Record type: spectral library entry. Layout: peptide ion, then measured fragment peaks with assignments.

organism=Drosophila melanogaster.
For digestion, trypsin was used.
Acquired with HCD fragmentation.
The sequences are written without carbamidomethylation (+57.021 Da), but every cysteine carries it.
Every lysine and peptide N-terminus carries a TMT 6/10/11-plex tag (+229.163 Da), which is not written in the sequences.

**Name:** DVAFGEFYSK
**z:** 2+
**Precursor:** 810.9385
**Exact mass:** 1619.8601
110.072;29
116.071;6
120.081;35 = immonium F
136.076;36 = immonium Y
147.113;8
155.082;7
158.093;5
159.092;7
169.098;4
171.113;4 = internal VA
173.150;7
175.119;22
176.160;6
183.150;8
186.154;4
188.160;8
199.108;6
201.124;5
213.087;6
216.098;4
226.119;5
227.103;6
227.856;5
229.101;4
230.171;100 = intact tag
248.181;5
273.213;14
314.697;4
343.255;7
345.198;69 = b1
376.276;28 = y1
416.271;21 = a2
435.738;5
444.266;34 = b2
463.309;20 = y2
487.309;7 = a3
515.304;38 = b3
522.277;4
573.320;7
626.373;10 = y3
634.378;7 = a4
662.371;11 = b4
669.313;5
672.389;10
719.394;9 = b5
773.444;8 = y4
774.445;9
820.446;6 = a6
821.445;7
848.436;18 = b6
959.507;8 = y6
960.511;18
967.512;4 = a7
995.507;5 = b7
996.506;12
1106.578;6 = y7
1107.580;11
1159.582;5
1178.612;8
1277.682;8
1463.745;10
1464.746;12
1466.749;12
1467.758;17
Match confidence: 99%

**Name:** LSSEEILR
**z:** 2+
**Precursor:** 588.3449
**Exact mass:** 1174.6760
102.055;18 = immonium E
112.087;8 = immonium R-NH3
115.087;7
116.071;15
120.081;4
156.113;7
157.134;4
158.092;27 = y1-NH3
175.071;4
175.119;100 = y1
176.160;5
185.129;6
186.153;5
188.160;10
197.129;5
201.087;11
201.123;5
212.084;7
212.090;7
215.139;9
230.170;78 = intact tag
230.176;7
241.082;6
243.134;10
259.092;14
269.124;9
271.176;10 = y2-NH3
274.187;7
286.103;8
287.135;6
288.203;7 = y2
289.207;7
304.162;6
315.259;14 = a1
317.202;15
330.129;9
343.253;9 = b1
346.124;7 = internal SEE
354.166;4 = internal EEI-H2O
372.176;5 = internal EEI
401.287;12 = y3
417.245;11
430.286;25 = b2
433.157;10 = internal SSEE
463.323;4
501.323;21
517.318;10 = b3
530.330;8 = y4
546.288;6
559.330;4
602.371;8
618.366;9 = a4
630.366;29
646.361;27 = b4
731.413;9
747.409;17 = a5
759.409;21
775.404;28 = b5
833.434;7 = y7
1017.516;4
1017.559;7
1018.516;6
1018.560;7
1020.567;5
Match confidence: 99%

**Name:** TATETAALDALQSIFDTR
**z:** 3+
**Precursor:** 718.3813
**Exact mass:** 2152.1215
102.055;6 = immonium E
106.121;4
106.123;6
112.087;4 = immonium R-NH3
115.087;6
120.081;15 = immonium F
120.743;6
136.076;4
138.608;7
141.129;4
144.077;4
157.134;10 = internal AL-CO
158.092;14 = y1-NH3
160.754;5
173.129;7 = internal SI-CO
175.119;28 = y1
185.128;10 = internal AL
198.088;9
199.071;4
201.124;5 = internal SI
227.413;4
229.119;8 = internal LD
230.170;15 = intact tag
230.177;7
232.140;11
241.130;8
242.149;5 = internal LQ
258.156;6 = y2-H2O
259.140;10 = y2-NH3
263.102;4 = internal FD
271.674;5
276.167;100 = y2
294.145;4
300.155;15 = internal ALD
311.171;7
358.196;7
367.203;5
393.715;6
402.255;6 = b2
479.052;4
485.295;4 = b3-H2O
503.306;19 = b3
508.828;4
538.261;6 = y4
614.339;6 = b4-H2O
632.348;40 = b4
651.346;5 = y5
705.403;4 = a5
715.386;31 = b5-H2O
733.395;37 = b5
738.378;8 = y6
776.437;4 = a6
786.423;10 = b6-H2O
804.434;38 = b6
844.827;4
848.426;5 = y7-H2O
849.407;4 = y7-NH3
866.436;8 = y7
875.469;26 = b7
998.220;4
1103.579;8 = b9
1347.813;4
1851.338;4
2107.268;4
Match confidence: 99%

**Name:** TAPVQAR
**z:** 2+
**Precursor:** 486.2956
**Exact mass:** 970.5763
101.071;15 = immonium Q
106.101;7
106.106;7
106.108;12
106.111;7
110.072;15
112.087;16 = immonium R-NH3
114.067;8
116.071;21
120.726;7
120.729;7
136.076;10
138.588;7
138.591;9
158.092;41 = y1-NH3
169.134;25
172.108;8
175.119;82 = y1
176.160;12
188.160;12
188.639;8
197.104;8
197.129;19
200.103;10
229.130;11 = y2-NH3
229.167;13
230.170;79 = intact tag
230.177;14
246.156;9 = y2
287.192;9
297.156;9
303.223;12 = a1
325.187;33 = internal PVQ
331.217;32 = b1
335.359;9
339.178;17
340.162;9
357.188;13 = y3-NH3
358.228;14
374.261;12 = a2
376.277;8
396.225;23 = internal APVQ
402.254;100 = b2
426.345;8
499.309;7 = b3
500.846;7
510.306;11
522.212;7
548.746;8
553.310;21 = y5-NH3
570.336;21 = y5
570.385;25 = a4
598.376;33 = b4
615.404;13
624.347;9 = y6-NH3
641.373;15 = y6
681.395;10
726.433;10 = b5
755.785;8
813.457;31
816.469;10
817.465;14
838.404;8
845.115;7
Match confidence: 99%

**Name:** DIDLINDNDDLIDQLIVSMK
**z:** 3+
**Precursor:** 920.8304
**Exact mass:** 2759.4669
120.081;17
133.061;5
136.076;15
159.092;7
173.150;5
199.181;9 = internal LI-CO
201.124;11 = internal ID-CO
214.155;4 = internal QL-CO
227.176;6 = internal LI
227.853;5
229.119;11 = internal ID
230.078;17 = internal ND
230.171;42 = intact tag
242.151;6 = internal QL
244.093;24 = internal DQ
248.181;8
254.212;5
312.156;5
327.094;4
328.078;5
342.203;5 = internal IDL
345.105;11 = internal DND
345.198;13 = b1
357.178;20 = internal IDQ
376.277;57 = y1
400.243;4
407.238;4
430.288;4 = a2
442.121;6
443.105;5
458.282;11 = b2
459.149;5 = internal NDND
460.131;12 = internal DNDD
470.264;4 = internal LIDQ
507.318;35 = y2
514.779;5
539.140;4
557.148;17
573.310;74 = b3
574.174;18
594.350;76 = y3
629.314;5
658.399;6 = a4
678.316;6
686.394;94 = b4
693.418;81 = y4
742.432;4
743.435;5 = y11-H2O^2
771.484;7 = a5
799.478;100 = b5
806.503;47 = y5
884.507;6
885.512;7
913.523;26 = b6
978.497;4
1028.547;18 = b7
1030.619;4 = y7-NH3
1142.591;5 = b8
1162.672;8 = y8
1257.621;7 = b9
1355.619;8 = b10-NH3
1372.646;45 = b10
1485.736;10 = b11
1486.732;14 = b11 isotope
Match confidence: 99%

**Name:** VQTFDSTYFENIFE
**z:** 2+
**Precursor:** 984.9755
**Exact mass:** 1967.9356
110.072;6
117.025;5
120.081;100 = immonium F
120.085;7
136.076;71 = immonium Y
169.098;6
169.135;7
175.120;14
181.098;6
192.381;6
200.140;8 = internal NI-CO
201.088;5
209.625;6
215.140;13
226.082;7 = internal EN-H2O
226.119;8
227.067;6
227.857;35
228.135;9 = internal NI
230.171;33 = intact tag
231.099;7
244.094;8 = internal EN
249.124;8 = internal TF
268.095;8
271.129;9
277.119;16 = y2-H2O
283.144;17
295.130;7 = y2
298.140;6
299.212;5
311.176;6
328.151;12
329.240;7 = b1
340.207;5
376.277;11
387.349;6
457.298;9 = b2
486.754;12
541.321;11 = b3-NH3
558.348;25 = b3
587.918;6
641.703;6
686.407;7
705.418;12 = b4
717.414;6
803.488;7
820.442;40 = b5
907.474;17 = b6
980.531;6 = a7
990.515;24 = b7-H2O
1001.913;6
1008.523;25 = b7
1143.593;9 = a8
1153.576;10 = b8-H2O
1160.039;7
1171.591;26 = b8
1555.193;10
2010.164;6
Match confidence: 99%